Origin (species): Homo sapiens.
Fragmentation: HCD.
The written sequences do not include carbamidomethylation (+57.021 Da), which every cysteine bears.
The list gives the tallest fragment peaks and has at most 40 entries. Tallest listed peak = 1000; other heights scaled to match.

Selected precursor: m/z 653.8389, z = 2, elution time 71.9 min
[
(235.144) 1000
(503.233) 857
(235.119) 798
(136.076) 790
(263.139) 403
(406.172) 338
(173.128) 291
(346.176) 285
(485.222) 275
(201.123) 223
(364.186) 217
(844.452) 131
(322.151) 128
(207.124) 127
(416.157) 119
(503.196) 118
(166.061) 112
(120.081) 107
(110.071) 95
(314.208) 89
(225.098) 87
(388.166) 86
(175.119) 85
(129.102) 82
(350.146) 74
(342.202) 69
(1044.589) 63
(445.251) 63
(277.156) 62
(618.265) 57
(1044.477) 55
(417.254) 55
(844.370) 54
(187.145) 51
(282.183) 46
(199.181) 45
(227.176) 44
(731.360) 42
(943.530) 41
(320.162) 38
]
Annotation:
- 110.071: imm(H)
- 136.076: imm(Y)
- 173.128: internal-VT-CO
- 199.181: internal-LL-CO
- 201.123: internal-VT
- 207.124: internal-PH-CO
- 225.098: internal-HS
- 227.176: internal-LL
- 235.119: internal-PH
- 235.144: a2
- 263.139: b2
- 314.208: internal-TVL
- 322.151: internal-PHS
- 342.202: internal-LLD
- 346.176: b3-H2O
- 350.146: internal-DPH
- 364.186: b3
- 388.166: y3-H2O
- 406.172: y3
- 445.251: b4-H2O
- 485.222: y4-H2O
- 503.233: y4
Candidate: YVTVLLDPHSY (confidence 0.90)
Mods: none; Precursor mass error: +2.1 ppm; Bond coverage: 4 of 10; Organism: Homo sapiens; Measured neutral mass: 1305.663 Da; Order not fixed by the main ion series: Y1-V2, V4-D7, H9-Y11